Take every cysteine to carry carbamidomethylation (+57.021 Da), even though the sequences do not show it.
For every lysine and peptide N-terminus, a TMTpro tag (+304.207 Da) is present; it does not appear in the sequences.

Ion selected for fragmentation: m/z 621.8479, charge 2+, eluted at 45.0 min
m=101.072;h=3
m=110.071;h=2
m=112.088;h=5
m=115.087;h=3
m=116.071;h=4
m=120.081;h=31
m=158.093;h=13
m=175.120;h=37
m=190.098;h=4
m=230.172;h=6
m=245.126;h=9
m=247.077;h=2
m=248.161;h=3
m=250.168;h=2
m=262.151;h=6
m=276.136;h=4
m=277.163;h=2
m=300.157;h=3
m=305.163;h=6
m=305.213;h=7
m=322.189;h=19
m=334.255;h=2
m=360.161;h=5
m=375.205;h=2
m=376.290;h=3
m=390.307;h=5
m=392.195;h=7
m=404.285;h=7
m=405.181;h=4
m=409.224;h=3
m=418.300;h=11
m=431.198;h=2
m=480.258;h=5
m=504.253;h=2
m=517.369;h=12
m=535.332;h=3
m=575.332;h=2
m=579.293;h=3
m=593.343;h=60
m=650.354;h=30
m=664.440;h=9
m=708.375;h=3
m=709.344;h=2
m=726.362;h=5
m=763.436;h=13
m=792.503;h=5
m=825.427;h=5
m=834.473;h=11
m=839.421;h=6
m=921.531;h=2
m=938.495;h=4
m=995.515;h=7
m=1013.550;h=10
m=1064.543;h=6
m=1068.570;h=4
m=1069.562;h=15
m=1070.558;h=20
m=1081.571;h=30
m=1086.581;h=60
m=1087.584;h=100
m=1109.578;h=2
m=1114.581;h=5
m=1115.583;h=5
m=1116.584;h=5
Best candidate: VMDLAFSR - 0.99
Molecular formula: C49[13C]7H92N12[15N]2O15S; Precursor error: +4.0 ppm; Intensity explained: 40%; Precursor neutral mass: 1241.681 Da; Order taken from the database: none
Fragment matches: 175.120 y1+, 262.151 y2+, 409.224 y3+, 480.258 y4+, 593.343 y5+, 708.375 y6+, 839.421 y7+, 404.285 b1+, 535.332 b2+, 650.354 b3+, 763.436 b4+, 834.473 b5+, 1068.570 b7+, 158.093 y1-NH3+, 245.126 y2-NH3+, 392.195 y3-NH3+, 575.332 y5-H2O+, 376.290 a1+, 300.157 int DLA, 360.161 int MDL, 431.198 int MDLA, 112.088 immonium R-NH3, 120.081 immonium F
Likely also present: IVFQEFR (2+, m/z 621.87): 322.189 y2+, 517.369 b2+, 579.293 y4+, 664.440 b3+, 726.362 y5+, 825.427 y6+

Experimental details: In terms of species, the sample is from Mus musculus. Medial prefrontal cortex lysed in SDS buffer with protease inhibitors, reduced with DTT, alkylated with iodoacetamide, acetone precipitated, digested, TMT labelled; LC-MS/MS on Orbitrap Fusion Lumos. Experimental condition: material: medial prefrontal cortex. Digestion enzyme: trypsin. The mass spectrometer used for acquisition was Orbitrap Fusion Lumos.